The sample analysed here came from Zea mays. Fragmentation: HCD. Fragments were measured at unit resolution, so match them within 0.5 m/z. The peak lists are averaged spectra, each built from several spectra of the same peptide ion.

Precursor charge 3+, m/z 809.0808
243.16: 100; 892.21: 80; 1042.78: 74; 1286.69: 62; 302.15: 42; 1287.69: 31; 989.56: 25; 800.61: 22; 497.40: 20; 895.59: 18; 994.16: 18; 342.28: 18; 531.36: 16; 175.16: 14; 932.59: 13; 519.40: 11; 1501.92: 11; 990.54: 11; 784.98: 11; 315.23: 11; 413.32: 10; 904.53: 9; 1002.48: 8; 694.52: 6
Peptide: LEVPGM(+15.99)PALSKPTVDVEENAQGK
How sure: very likely
Close rivals: none close
Modified residues: oxidation on M6 | Molecular formula: C104H173N27O37S | Calculated mass: 2424.2206 Da | Bonds covered: 7 of 22
Peak identities: 243.16 b2, 315.23 y3-NH3, 342.28 b3, 892.21 y17++, 989.56 y9, 990.54 y9 isotope, 994.16 y19++, 1042.78 y20++, 1286.69 y12, 1287.69 y12 isotope, 1501.92 y14